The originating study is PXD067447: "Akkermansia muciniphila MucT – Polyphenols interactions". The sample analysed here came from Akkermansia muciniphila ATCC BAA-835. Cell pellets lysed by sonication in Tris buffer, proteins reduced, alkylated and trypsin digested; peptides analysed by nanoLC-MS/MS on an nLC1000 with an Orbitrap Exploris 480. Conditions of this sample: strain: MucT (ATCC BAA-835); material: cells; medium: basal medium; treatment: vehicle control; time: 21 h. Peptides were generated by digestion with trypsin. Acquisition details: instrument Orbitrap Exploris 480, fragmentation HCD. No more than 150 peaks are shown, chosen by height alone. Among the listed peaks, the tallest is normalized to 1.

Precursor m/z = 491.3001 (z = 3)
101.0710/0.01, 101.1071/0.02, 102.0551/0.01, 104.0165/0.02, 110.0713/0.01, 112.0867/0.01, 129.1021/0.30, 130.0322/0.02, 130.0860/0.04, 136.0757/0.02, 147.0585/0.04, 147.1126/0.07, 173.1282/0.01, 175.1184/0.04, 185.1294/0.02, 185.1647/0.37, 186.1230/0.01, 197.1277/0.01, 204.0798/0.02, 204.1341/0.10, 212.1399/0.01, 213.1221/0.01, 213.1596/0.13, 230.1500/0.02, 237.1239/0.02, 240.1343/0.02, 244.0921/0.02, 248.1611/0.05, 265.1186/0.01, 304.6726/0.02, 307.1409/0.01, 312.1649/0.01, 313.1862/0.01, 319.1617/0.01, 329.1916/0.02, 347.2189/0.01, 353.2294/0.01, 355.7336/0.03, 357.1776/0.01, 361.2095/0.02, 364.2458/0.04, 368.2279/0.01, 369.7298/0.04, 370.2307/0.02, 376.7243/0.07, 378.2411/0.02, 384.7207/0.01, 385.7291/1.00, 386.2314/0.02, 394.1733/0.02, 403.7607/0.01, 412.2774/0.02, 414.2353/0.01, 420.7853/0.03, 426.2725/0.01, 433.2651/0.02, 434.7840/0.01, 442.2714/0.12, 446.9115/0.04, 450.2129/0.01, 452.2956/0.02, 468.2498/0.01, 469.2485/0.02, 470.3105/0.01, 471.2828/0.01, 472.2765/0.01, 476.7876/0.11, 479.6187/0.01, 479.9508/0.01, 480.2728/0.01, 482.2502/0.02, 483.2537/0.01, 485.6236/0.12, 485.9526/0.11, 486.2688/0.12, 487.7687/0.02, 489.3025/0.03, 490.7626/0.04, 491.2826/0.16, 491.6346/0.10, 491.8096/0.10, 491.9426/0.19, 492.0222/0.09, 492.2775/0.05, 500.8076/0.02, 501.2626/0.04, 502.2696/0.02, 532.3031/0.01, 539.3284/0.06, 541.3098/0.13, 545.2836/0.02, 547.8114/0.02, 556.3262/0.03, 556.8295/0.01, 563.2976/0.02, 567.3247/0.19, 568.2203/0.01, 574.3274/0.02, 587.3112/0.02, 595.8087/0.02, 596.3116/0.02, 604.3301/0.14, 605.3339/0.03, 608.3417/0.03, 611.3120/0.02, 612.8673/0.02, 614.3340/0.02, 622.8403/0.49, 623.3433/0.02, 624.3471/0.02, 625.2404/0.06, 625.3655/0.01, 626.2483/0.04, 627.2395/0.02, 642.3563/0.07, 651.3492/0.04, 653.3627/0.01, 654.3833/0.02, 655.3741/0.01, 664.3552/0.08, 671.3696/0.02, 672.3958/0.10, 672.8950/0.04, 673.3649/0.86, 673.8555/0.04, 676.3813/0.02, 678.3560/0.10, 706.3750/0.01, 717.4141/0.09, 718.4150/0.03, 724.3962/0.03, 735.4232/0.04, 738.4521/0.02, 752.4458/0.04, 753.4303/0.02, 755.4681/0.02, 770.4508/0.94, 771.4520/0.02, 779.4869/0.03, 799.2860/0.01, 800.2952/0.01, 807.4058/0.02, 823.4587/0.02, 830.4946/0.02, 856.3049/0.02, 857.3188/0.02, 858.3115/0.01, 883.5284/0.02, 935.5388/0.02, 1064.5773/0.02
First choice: KKKEQLIDQLTK
Certainty: 99%
Elemental formula: C65H118N18O20; Precursor error: +1.0 ppm; Matched intensity: 15%; Bonds covered: 9 of 11; Protein: DNA-directed RNA polymerase subunit beta (rpoB, B2UQY2); Protein positions: 913-924; Neutral mass: 1470.878 Da; Residues whose order the peaks leave open: K3-Q5
Fragment ions: 101.0710 is imm Q, 101.1071 is a1+, 102.0551 is imm E, 129.1021 is b2++, 130.0860 is y1-NH3+, 147.1126 is y1+, 230.1500 is y2-H2O+, 248.1611 is y2+, 313.1862 is b5-NH3++, 369.7298 is b6-NH3++, 370.2307 is b6-NH3++ 13C, 378.2411 is b6++, 426.2725 is b7-NH3++, 434.7840 is b7++, 472.2765 is y4-NH3+, 485.6236 is prec-NH3+++, 489.3025 is y4+, 547.8114 is b9-NH3++, 556.3262 is b9++, 556.8295 is b9++ 13C, 604.3301 is y5+, 605.3339 is y5+ 13C, 612.8673 is b10++, 625.3655 is b5-NH3+, 654.3833 is b11-H2O++, 672.3958 is y11++, 672.8950 is y11++ 13C, 717.4141 is y6+, 718.4150 is y6+ 13C, 738.4521 is b6-NH3+, 755.4681 is b6+, 830.4946 is y7+